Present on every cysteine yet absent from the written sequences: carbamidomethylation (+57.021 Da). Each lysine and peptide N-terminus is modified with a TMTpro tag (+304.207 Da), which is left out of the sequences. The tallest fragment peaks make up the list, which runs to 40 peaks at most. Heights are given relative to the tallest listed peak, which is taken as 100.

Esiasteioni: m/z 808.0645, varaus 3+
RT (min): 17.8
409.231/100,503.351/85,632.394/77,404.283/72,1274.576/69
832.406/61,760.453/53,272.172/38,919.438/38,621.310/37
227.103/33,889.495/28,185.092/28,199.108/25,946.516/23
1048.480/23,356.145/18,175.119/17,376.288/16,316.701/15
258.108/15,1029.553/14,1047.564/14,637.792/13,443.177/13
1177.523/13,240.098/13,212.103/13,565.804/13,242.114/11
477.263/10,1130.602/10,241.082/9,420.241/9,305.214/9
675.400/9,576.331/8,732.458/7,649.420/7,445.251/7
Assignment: VVEQEGTTPEESPNPDHPR
Confidence: 99%
Runners-up: none in contention
Modifications: only the fixed ones
Elemental formula: C96[13C]7H161N27[15N]2O38
Theoretical neutral mass: 2421.1733 Da
Mass error: -0.7 ppm
Matched intensity: 91%
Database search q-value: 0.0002
Order not shown by the fragments: P13-N14, P15-D16
Fragment matches:
| m/z | ion |
|---|---|
| 175.119 | y1 |
| 185.092 | internal-SP |
| 199.108 | internal-TP |
| 212.103 | internal-PN |
| 227.103 | internal-PE |
| 240.098 | internal-EQ-H2O |
| 258.108 | internal-EQ |
| 272.172 | y2 |
| 305.214 | cleaved tag |
| 356.145 | internal-PEE |
| 376.288 | a1 |
| 404.283 | b1 |
| 409.231 | y3 |
| 443.177 | internal-PEES |
| 503.351 | b2 |
| 621.310 | y5 |
| 632.394 | b3 |
| 637.792 | y11^2 |
| 732.458 | a4 |
| 760.453 | b4 |
| 832.406 | y7 |
| 889.495 | b5 |
| 919.438 | y8 |
| 946.516 | b6 |
| 1029.553 | b7-H2O |
| 1047.564 | b7 |
| 1048.480 | y9 |
| 1130.602 | b8-H2O |
| 1177.523 | y10 |
| 1274.576 | y11 |

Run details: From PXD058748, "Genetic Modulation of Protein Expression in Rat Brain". Species: Rattus norvegicus. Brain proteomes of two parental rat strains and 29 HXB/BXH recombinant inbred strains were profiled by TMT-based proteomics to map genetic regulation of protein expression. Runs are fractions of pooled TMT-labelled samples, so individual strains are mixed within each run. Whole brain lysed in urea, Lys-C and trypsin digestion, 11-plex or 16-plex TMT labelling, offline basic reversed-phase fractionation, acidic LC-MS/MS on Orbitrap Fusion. Recorded for this sample: material: whole brain. Proteolytic enzyme: trypsin. The fragmentation method was HCD, and the measurements were made on Orbitrap Fusion.